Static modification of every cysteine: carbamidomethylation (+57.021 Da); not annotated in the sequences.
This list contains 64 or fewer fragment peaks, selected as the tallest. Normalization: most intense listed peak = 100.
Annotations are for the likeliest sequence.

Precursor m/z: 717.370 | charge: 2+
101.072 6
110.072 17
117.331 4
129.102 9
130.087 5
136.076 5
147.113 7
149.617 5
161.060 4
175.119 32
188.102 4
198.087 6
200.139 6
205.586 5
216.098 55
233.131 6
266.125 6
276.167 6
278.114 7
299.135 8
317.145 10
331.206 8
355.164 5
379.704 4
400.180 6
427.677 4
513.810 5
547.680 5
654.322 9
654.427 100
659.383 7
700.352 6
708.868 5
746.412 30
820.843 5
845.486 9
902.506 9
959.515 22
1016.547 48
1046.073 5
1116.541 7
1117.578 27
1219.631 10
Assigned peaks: 175.119 = y1+, 188.102 = a2+, 198.087 = b2-H2O+, 216.098 = b2+, 299.135 = b3-H2O+, 317.145 = b3+, 331.206 = y3+, 400.180 = b4-H2O+, 659.383 = y6+, 708.868 = precursor-NH3++, 746.412 = y7+, 845.486 = y8+, 902.506 = y9+, 959.515 = y10+, 1016.547 = y11+, 1117.578 = y12+
Shortlist:
1. TNTTGGGVSNTLGVR (very high, 99%)
Modifications: none
Elemental formula: C57H100N20O23
Calculated monoisotopic mass: 1432.7270 Da
Intensity explained: 52%
Bond coverage: 10 of 14
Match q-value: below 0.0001
Residues whose order the peaks leave open: T1-N2, N10-L12, G13-V14

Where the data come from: The biological source of the sample is Trichoplax sp. H2. Experimental condition: material: whole animals. Cleaved with trypsin. The measurements used Q Exactive as the mass spectrometer and HCD for fragmentation.